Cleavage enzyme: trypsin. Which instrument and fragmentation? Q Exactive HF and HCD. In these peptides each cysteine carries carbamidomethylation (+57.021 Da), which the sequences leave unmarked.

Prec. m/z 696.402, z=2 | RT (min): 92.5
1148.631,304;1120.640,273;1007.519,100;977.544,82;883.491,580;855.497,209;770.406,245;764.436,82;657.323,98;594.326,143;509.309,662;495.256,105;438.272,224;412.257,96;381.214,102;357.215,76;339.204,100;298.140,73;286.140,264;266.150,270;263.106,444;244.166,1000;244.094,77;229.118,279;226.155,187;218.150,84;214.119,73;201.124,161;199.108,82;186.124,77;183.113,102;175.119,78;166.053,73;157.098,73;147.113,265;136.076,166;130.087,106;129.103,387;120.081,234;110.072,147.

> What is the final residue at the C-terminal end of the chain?
Lysine, i.e. K.

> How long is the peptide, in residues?
Peptide length = 12 residues.

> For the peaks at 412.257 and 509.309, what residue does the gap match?
Gap: 97.052 | Match: proline (P) | Residue mass: 97.053

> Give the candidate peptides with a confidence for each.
{"ERELELIPPAPK": "99%"}

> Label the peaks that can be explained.
y1+ 147.11 | y2+ 244.17 | y4+ 412.26 | y5+ 509.31 | b5+ 657.32 | b6+ 770.41 | b7+ 883.49 | b10+ 1148.63 | y1-H2O+ 129.10 | y1-NH3+ 130.09 | y2-H2O+ 226.16 | a7+ 855.50 | a10+ 1120.64 | PPA internal 266.15